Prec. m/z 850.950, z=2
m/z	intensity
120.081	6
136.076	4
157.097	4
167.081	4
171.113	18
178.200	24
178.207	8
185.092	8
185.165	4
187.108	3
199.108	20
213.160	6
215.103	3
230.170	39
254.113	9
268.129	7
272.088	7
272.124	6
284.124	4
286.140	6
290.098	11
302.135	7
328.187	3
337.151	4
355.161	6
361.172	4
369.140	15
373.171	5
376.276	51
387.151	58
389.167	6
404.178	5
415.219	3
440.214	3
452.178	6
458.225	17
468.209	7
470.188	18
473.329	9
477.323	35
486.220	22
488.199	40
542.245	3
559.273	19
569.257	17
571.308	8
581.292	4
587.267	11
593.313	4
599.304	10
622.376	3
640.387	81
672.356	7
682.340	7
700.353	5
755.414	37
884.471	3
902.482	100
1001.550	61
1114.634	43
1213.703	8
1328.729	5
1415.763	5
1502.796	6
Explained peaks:
| m/z | ion |
|---|---|
| 902.48 | y5+ |
| 640.39 | y3+ |
| 1001.55 | y6+ |
| 387.15 | internal PSSD |
| 376.28 | y1+ |
| 1114.63 | y7+ |
| 488.20 | b5+ |
| 230.17 | cleaved tag |
| 755.41 | y4+ |
| 477.32 | y2+ |
| 486.22 | internal PSSDV |
| 199.11 | b2+ |
| 559.27 | a6+ |
| 171.11 | a2+ |
| 470.19 | b5-H2O+ |
| 569.26 | b6-H2O+ |
| 587.27 | b6+ |
| 290.10 | internal SSD |
| 599.30 | internal PSSDVL |
| 254.11 | internal PSS-H2O |
| 185.09 | internal PS |
| 1213.70 | y8+ |
| 272.09 | internal SSD-H2O |
| 268.13 | b3-H2O+ |
| 302.14 | internal SDV |
| 682.34 | b7-H2O+ |
| 672.36 | a7+ |
| 389.17 | internal SSDV |
| 120.08 | immonium F |
| 272.12 | internal PSS |
| 1502.80 | y11+ |
| 286.14 | b3+ |
| 355.16 | b4-H2O+ |
| 213.16 | internal VL |
| 1328.73 | y9+ |
| 373.17 | b4+ |
| 1415.76 | y10+ |
| 700.35 | b7+ |
| 185.17 | internal VL-CO |
| 136.08 | immonium Y |
| 167.08 | internal PS-H2O |
| 284.12 | internal SDV-H2O |
| 157.10 | internal PS-CO |
| 415.22 | internal SDVL |
| 884.47 | y5-H2O+ |
| 187.11 | internal DV-CO |
| 215.10 | internal DV |
| 622.38 | y3-H2O+ |
| 328.19 | internal DVL |
ID: TPSSDVLVFDYTK(+229.16)
Confidence: 0.99
Calculated mass: 1699.8872 Da | Backbone bonds with an ion: 11 of 12 | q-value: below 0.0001 | Observed mass: 1699.885 Da | Stretches of unproven order: T1-P2

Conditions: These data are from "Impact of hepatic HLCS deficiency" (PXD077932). The sample material stems from Mus musculus. Conditions of this sample: run type: fraction series; material: liver; genotype: Hlcs floxed; time: 24 h fasted; tmt mix: eGFP-injected control and iCre-injected Hlcs liver knockout; fraction: 15. Proteolytic enzyme: trypsin. For these measurements the instrument was Orbitrap Fusion Lumos and fragmentation was done by HCD.